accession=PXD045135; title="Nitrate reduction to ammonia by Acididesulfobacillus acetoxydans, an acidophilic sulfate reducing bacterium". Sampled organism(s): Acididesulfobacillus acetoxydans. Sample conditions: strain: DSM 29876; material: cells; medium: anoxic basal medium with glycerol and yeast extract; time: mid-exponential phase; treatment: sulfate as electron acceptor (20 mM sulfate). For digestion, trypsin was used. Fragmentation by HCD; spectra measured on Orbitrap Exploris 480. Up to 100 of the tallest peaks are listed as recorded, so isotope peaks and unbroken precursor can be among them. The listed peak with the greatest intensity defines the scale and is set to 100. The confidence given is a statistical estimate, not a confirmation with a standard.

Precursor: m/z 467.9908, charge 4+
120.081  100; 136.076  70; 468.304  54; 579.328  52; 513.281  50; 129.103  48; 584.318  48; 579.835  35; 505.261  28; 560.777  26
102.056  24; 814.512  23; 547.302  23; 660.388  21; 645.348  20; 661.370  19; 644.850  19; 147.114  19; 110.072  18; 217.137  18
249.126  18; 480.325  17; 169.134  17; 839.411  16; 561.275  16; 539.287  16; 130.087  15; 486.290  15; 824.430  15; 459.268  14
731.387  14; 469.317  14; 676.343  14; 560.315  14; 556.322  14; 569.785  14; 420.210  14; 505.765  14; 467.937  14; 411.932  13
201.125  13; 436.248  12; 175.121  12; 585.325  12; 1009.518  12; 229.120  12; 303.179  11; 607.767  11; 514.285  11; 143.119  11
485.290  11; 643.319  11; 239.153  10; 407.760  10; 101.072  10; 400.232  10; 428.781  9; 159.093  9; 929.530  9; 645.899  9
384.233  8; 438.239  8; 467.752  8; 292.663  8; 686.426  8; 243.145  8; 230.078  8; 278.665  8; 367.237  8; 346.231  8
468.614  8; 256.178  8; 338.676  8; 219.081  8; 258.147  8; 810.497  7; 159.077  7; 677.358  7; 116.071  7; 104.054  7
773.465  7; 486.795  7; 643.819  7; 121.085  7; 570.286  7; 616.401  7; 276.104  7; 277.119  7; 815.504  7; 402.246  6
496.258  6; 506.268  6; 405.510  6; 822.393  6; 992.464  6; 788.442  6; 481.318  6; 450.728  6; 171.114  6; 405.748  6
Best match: VRQEAFEGLYHTYQK
Assignment confidence: 99%
Modifications: none
Chemical formula: C85H125N23O25
Theoretical neutral mass: 1867.9217 Da
Explained intensity: 51%
Cleavages seen: 10 of 14
Protein match: Oligopeptidase F (DEACI_1797, A0A8S0WN92)
Organism: Acididesulfobacillus acetoxydans
Precursor neutral mass: 1867.934 Da
Ions assigned: {"101.07": "imm Q", "102.06": "imm E", "110.07": "imm H", "120.08": "imm F", "121.09": "imm F M+1", "129.10": "y1-H2O", "130.09": "y1-NH3", "136.08": "imm Y", "143.12": "int(GL-CO)", "147.11": "y1", "171.11": "int(GL)", "239.15": "b2-NH3", "249.13": "int(FE-CO)", "256.18": "b2", "258.15": "y2-NH3", "277.12": "int(FE)", "292.66": "b5++", "338.68": "y5++", "420.21": "y6++", "438.24": "y3", "485.29": "a4", "496.26": "b4-NH3", "505.26": "y8++", "505.77": "y8++ M+1", "506.27": "y8++ M+2", "513.28": "b4", "514.29": "b4 M+1", "539.29": "y4", "556.32": "a5", "560.78": "y9-H2O++", "561.28": "y9-H2O++ M+1", "569.79": "y9++", "570.29": "y9++ M+1", "584.32": "b5", "585.33": "b5 M+1", "643.32": "y10++", "643.82": "y10++ M+1", "676.34": "y5", "731.39": "b6", "822.39": "y6-NH3", "839.41": "y6", "1009.52": "y8"}